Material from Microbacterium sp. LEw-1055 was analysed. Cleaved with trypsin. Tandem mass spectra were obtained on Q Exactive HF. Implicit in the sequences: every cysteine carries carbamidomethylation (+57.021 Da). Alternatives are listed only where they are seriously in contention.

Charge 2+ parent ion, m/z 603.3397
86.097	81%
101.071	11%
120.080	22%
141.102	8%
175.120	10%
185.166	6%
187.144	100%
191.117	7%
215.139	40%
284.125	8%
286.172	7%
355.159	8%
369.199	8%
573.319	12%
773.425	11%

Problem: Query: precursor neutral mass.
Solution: The expression (m/z − 1.00728) × 2 evaluates to 1204.665 Da.

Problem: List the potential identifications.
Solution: TLAFSIPMVAR [confident, 99%]

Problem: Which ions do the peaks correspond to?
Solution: y1 at 175.120, y5 at 573.319, y7 at 773.425, b2 at 215.139, b3 at 286.172, a2 at 187.144, imm L/I at 86.097, imm F at 120.080

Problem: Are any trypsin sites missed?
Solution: Count: 0.

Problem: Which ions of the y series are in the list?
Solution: y1, y5 and y7.

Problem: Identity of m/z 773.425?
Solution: m/z 773.425 = y7; the last 7 residues (SIPMVAR), charge 1+.